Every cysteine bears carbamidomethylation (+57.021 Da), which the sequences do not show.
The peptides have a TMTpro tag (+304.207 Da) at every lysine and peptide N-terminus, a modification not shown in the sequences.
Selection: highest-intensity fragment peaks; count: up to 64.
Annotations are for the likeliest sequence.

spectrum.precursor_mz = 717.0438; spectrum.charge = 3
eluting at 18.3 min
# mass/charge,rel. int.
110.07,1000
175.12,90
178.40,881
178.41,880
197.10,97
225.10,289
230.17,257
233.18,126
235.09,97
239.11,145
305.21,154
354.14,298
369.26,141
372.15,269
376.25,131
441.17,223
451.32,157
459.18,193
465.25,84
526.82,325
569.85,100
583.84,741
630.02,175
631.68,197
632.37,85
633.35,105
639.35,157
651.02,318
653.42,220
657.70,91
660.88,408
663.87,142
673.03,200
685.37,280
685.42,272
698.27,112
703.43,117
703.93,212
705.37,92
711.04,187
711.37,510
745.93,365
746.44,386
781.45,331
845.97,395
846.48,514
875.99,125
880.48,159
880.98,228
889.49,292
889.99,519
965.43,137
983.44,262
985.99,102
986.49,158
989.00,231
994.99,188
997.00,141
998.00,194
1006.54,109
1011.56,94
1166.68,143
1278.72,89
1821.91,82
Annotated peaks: 110.07 = imm(H), 583.84 = b(4)^2+, 889.99 = b(11)^2+ 13C, 846.48 = b(10)^2+ 13C, 711.37 = precursor-NH3^3+, 660.88 = b(6)^2+, 845.97 = b(10)^2+, 746.44 = b(8)^2+ 13C, 745.93 = b(8)^2+, 781.45 = b(9)^2+, 526.82 = b(3)^2+, 354.14 = y(3)-H2O, 889.49 = b(11)^2+, 225.10 = int(SH), 372.15 = y(3), 983.44 = y(10), 880.98 = b(11)-NH3^2+, 441.17 = y(4)-H2O, 459.18 = y(4), 711.04 = precursor-H2O^3+, 880.48 = b(11)-H2O^2+, 305.21 = tag ion, 239.11 = int(HT), 1166.68 = b(4), 369.26 = b(1)^2+, 965.43 = y(10)-H2O, 698.27 = y(7)-H2O, 197.10 = int(SH-CO), 235.09 = y(2), 632.37 = b(5)^2+
Leading candidate: KWENPGLGAESHTD - confident
Monoisotopic mass: 2148.1097 Da
Error: -0.0 ppm
Cleavages seen: 10 of 13
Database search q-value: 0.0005
Protein's organism: Homo sapiens
Observed mass: 2148.110 Da
Specificity: one end was not made by the enzyme
Residues the ladder does not order: W2-E3, L7-G8, T13-D14

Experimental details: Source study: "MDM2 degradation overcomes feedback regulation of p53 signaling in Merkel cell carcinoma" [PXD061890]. Sample source (organism): Homo sapiens. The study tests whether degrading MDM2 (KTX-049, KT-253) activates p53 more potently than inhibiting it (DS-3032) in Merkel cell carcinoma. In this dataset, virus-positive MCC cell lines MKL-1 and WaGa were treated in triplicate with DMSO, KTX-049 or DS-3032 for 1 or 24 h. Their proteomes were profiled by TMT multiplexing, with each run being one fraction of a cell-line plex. Proteolytic enzyme: trypsin. Instrument: Orbitrap Fusion Lumos; fragmentation: HCD.